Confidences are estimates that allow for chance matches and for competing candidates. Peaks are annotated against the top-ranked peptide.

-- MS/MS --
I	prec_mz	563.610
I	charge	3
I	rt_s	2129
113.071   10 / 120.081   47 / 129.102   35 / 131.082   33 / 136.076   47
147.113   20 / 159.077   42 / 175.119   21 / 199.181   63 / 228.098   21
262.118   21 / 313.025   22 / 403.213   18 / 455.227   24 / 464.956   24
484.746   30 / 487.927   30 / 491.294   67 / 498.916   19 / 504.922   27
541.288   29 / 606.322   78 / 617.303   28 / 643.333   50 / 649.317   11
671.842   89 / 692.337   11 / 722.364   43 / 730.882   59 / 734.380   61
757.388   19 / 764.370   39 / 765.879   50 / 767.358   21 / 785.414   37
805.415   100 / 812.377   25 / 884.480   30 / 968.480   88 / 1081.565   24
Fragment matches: 175.12 (y1 +R), 491.29 (y4 +STK), 606.32 (y5 +N[Deamidated]), 734.38 (y6 +Q), 805.42 (y7 +A), 403.21 (y7²⁺), 968.48 (y8 +Y), 484.75 (y8²⁺), 1081.57 (y9 +L), 541.29 (y9²⁺), 643.33 (y11²⁺ +GF), 671.84 (y12²⁺ +G), 722.36 (y13²⁺ +T), 765.88 (y14²⁺ +S), 159.08 (b2 +AS), 228.10 (b3-H2O), 131.08 (a2), 262.12 (internal GGF), 120.08 (Imm-F), 136.08 (Imm-Y)
Possible sequences:
- ASSTGGFLYAQN[Deamidated]STKR (90%)
Backbone bonds with an ion: 11 of 15
Organism: Homo sapiens
Residues the ladder does not order: A1-S2, G6-F7, S13-K15

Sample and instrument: The sample material stems from Homo sapiens. Frag. method: HCD.